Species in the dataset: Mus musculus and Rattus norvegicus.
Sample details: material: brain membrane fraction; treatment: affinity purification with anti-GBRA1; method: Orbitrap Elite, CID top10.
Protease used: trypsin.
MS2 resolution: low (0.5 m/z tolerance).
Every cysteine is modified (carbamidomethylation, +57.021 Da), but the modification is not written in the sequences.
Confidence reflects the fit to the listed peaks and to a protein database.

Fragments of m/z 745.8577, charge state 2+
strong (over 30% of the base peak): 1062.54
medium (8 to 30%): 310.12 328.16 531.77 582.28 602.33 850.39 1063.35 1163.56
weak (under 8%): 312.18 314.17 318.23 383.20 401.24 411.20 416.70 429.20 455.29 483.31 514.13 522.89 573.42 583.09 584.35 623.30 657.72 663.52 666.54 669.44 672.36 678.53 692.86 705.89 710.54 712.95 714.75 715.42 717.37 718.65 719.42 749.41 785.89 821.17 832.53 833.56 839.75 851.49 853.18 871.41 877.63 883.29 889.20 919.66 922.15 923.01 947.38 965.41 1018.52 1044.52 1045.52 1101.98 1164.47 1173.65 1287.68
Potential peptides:
- (fo)-IWTPDTFFHNGK: 0.85
Modified residues: formylation on the N-terminus
Formula: C71H95N17O19
Monoisotopic mass: 1489.6990 Da
Error: +1.2 ppm
Intensity explained: 71%
Bonds covered: 9 of 11
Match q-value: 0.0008
Residues whose order the peaks leave open: I1-W2, G11-K12
Assignments: {"1062.54": "y(9)", "531.77": "y(9)(2+)", "582.28": "y(10)(2+)", "850.39": "y(7)", "1163.56": "y(10)", "310.12": "b(2)-H2O", "328.16": "b(2)", "602.33": "y(5)", "1063.35": "y(9) isotope", "455.29": "y(4)", "1044.52": "y(9)-H2O", "965.41": "y(8)", "429.20": "b(3)", "1173.65": "b(9)", "871.41": "b(7)-H2O", "318.23": "y(3)", "947.38": "y(8)-H2O", "749.41": "y(6)", "1018.52": "b(8)-H2O", "1287.68": "b(10)", "411.20": "b(3)-H2O", "832.53": "y(7)-H2O", "401.24": "a(3)", "623.30": "b(5)-H2O", "1164.47": "y(10) isotope", "851.49": "y(7) isotope"}